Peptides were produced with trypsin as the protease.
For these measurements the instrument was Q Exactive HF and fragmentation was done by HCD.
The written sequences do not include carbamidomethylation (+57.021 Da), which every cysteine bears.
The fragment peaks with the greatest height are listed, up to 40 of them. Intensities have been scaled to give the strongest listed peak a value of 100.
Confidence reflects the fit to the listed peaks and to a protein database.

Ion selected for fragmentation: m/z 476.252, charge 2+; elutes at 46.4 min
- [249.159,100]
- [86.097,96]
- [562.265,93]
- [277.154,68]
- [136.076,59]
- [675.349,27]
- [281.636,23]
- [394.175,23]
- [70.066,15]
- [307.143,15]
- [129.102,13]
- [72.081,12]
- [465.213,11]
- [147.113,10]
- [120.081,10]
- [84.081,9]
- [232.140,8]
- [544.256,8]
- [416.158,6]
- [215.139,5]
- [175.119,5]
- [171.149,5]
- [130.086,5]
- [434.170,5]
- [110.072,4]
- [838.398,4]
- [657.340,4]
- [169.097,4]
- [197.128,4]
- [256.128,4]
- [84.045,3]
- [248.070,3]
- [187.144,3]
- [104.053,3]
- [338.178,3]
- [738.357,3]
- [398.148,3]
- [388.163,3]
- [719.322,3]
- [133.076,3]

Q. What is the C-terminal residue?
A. The residue is lysine (K).

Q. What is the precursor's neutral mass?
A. Neutral mass = 2 × (m/z − 1.00728) = 950.489 Da.

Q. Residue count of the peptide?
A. 8 residues.

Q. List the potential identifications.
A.
1) LYLPASCK | 99%

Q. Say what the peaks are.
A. 70.066 imm P, 84.081 imm K-NH3, 86.097 imm L/I, 129.102 y1-H2O, 130.086 y1-NH3, 136.076 imm Y, 147.113 y1, 169.097 PA internal, 248.070 SC internal, 249.159 a2, 256.128 PAS internal, 277.154 b2, 281.636 y5++, 307.143 y2, 338.178 y6++, 394.175 y3, 416.158 PASC internal, 465.213 y4, 544.256 y5-H2O, 562.265 y5, 657.340 y6-H2O, 675.349 y6